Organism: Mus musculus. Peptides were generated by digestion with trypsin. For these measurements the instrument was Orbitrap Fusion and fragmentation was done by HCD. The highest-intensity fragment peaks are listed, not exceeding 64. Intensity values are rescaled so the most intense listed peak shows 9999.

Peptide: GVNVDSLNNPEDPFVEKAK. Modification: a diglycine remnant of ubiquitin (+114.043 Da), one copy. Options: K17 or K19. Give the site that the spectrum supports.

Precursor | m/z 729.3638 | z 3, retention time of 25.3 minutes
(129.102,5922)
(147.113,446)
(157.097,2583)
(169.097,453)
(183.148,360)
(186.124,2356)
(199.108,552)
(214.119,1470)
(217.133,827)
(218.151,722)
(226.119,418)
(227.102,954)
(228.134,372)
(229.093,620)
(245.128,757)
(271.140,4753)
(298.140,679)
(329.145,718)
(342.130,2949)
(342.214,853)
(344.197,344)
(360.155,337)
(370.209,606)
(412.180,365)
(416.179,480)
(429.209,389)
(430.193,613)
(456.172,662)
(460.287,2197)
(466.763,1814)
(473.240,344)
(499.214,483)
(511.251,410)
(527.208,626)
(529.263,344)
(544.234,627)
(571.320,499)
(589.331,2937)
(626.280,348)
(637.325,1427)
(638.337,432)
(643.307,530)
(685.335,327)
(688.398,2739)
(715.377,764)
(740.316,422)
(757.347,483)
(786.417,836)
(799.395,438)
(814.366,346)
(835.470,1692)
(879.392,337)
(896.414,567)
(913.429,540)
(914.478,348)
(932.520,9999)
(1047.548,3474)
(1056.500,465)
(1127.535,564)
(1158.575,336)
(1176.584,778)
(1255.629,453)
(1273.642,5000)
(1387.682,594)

Localized to K17: GVNVDSLNNPEDPFVEK(gg)AK. The evidence from y1 at 147.113 and y2 at 218.151 fits K17 and not K19.

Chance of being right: 0.99
Fragment matches:
| m/z | ion |
|---|---|
| 129.102 | a2 |
| 147.113 | y1 |
| 157.097 | b2 |
| 186.124 | internal VN-28 |
| 199.108 | internal PE-28 |
| 214.119 | internal VN |
| 217.133 | internal PF-28 |
| 218.151 | y2 |
| 227.102 | internal PE |
| 228.134 | internal LN |
| 229.093 | internal NN |
| 245.128 | internal PF |
| 271.140 | b3 |
| 329.145 | internal NVD |
| 342.130 | internal PED |
| 342.214 | a4 |
| 344.197 | internal PFV |
| 360.155 | internal DPF |
| 370.209 | b4 |
| 416.179 | internal NVDS |
| 429.209 | internal SLNN |
| 430.193 | internal DSLN |
| 456.172 | internal NPED |
| 460.287 | y3 |
| 466.763 | y7^2 |
| 473.240 | internal PFVE |
| 571.320 | y4-18 |
| 589.331 | y4 |
| 637.325 | y10^2 |
| 685.335 | y11-18^2 |
| 688.398 | y5 |
| 715.377 | internal PFVEK(gg) |
| 786.417 | internal PFVEK(gg)A |
| 799.395 | b8 |
| 835.470 | y6 |
| 896.414 | b9-17 |
| 913.429 | b9 |
| 932.520 | y7 |
| 1047.548 | y8 |
| 1158.575 | y9-18 |
| 1176.584 | y9 |
| 1255.629 | y10-18 |
| 1273.642 | y10 |
| 1387.682 | y11 |